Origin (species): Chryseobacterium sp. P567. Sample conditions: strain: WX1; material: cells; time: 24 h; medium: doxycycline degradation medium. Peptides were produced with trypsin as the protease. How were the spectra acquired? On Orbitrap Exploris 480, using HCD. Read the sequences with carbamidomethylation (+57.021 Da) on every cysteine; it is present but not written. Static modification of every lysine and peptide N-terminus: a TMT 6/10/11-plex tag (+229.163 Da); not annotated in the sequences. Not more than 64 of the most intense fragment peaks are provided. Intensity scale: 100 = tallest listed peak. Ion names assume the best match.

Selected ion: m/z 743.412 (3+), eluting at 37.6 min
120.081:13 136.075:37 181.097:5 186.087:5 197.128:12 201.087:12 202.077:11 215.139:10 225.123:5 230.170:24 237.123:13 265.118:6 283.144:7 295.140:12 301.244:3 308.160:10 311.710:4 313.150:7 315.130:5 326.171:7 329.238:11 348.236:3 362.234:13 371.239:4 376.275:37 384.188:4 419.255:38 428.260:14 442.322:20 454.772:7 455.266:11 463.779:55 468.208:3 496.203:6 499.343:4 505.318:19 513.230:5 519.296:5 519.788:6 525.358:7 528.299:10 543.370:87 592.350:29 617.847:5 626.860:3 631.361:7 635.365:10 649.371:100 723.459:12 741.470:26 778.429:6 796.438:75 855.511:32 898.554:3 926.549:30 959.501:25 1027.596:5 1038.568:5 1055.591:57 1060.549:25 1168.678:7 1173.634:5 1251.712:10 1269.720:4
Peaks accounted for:
376.275,y1+
505.318,y2+
592.350,y3+
649.371,y4+
796.438,y5+
959.501,y6+
1060.549,y7+
1173.634,y8+
329.238,b1+
442.322,b2+
543.370,b3+
741.470,b5+
855.511,b6+
926.549,b7+
1055.591,b8+
1168.678,b9+
1269.720,b10+
631.361,y4-H2O+
778.429,y5-H2O+
525.358,b3-H2O+
723.459,b5-H2O+
1038.568,b8-NH3+
1251.712,b10-H2O+
301.244,a1+
898.554,a7+
1027.596,a8+
186.087,internal NA
197.128,internal IT-H2O
201.087,internal AE
215.139,internal IT
237.123,internal TY-CO
265.118,internal TY
295.140,internal PTN-H2O
313.150,internal PTN
315.130,internal NAE
384.188,internal PTNA
513.230,internal PTNAE
120.081,imm F
136.075,imm Y
230.170,cleaved tag
Top candidate: VITPTNAEITYFGSEK [very high]
Mods: only the fixed ones
Molecular formula: C96[13C]8H164N20[15N]2O31
Intensity explained: 77%
Bond coverage: 14 of 15
Neutral mass: 2227.214 Da
Stretches of unproven order: P4-T5